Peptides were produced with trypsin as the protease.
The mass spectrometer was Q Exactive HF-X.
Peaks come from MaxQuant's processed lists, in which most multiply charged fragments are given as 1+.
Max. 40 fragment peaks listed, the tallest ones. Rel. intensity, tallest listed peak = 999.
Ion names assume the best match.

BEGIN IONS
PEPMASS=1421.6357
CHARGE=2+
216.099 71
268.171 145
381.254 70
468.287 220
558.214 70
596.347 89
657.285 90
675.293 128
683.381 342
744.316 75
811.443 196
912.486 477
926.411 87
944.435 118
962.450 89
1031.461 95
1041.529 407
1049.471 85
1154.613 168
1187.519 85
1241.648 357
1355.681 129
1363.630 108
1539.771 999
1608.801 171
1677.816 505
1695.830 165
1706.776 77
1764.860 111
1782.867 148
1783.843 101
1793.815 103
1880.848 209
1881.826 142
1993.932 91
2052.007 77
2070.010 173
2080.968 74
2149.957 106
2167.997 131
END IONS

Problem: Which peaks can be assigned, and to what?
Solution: {"216.099": "b2", "268.171": "y2", "381.254": "y3", "468.287": "y4", "558.214": "b6-H2O", "596.347": "y5", "657.285": "b7-H2O", "675.293": "b7", "683.381": "y6", "744.316": "b8-H2O", "811.443": "y7", "912.486": "y8", "944.435": "b10-H2O", "962.450": "b10", "1031.461": "b11-H2O", "1041.529": "y9", "1049.471": "b11", "1154.613": "y10", "1241.648": "y11", "1355.681": "y12", "1539.771": "y14", "1608.801": "y15-H3PO4", "1695.830": "y16-H3PO4", "1706.776": "y15", "1782.867": "y17-H3PO4", "1793.815": "y16", "1880.848": "y17", "1993.932": "y18", "2070.010": "y20-H3PO4", "2080.968": "y19", "2149.957": "y20-H2O", "2167.997": "y20"}

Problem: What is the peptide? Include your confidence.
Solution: SQSSEGVSSLSSS(+79.97)PSNSLETQSQSLSR(+6.02), 98%

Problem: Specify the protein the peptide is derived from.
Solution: Ubiquitin conjugation factor E4 B (UBE4B, O95155), residues 76 to 102.